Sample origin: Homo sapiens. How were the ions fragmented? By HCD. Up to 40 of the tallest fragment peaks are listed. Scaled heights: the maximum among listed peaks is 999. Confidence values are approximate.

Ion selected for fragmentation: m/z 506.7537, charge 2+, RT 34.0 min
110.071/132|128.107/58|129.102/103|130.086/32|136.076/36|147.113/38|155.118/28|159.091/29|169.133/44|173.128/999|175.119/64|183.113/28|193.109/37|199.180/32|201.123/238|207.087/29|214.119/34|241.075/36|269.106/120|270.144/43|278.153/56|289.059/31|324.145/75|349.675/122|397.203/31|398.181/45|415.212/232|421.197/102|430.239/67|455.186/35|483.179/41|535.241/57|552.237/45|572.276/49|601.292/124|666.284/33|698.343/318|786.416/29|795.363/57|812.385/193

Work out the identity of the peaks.
147.11 = y1 | 278.15 = y2 | 415.21 = y3 | 601.29 = y4 | 698.34 = y5 | 349.68 = y5^2+ | 812.39 = y6 | 201.12 = b2 | 129.10 = y1-H2O | 130.09 = y1-NH3 | 397.20 = y3-H2O | 398.18 = y3-NH3 | 795.36 = y6-NH3 | 183.11 = b2-H2O | 173.13 = a2 | 214.12 = internal VN | 269.11 = internal HM | 324.15 = internal WH | 421.20 = internal PWH | 455.19 = internal WHM | 535.24 = internal NPWH | 552.24 = internal PWHM | 110.07 = immonium H | 159.09 = immonium W

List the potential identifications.
TVNPWHMK (0.99)

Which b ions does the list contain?
b2.

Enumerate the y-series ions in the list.
y1, y2, y3, y4, y5 and y6.

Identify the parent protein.
Kelch-like protein 2 (KLHL2, O95198), residues 33 to 40.

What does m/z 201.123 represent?
The ion b2 gives the peak at m/z 201.123; it corresponds to the first 2 residues (TV), charge 1+.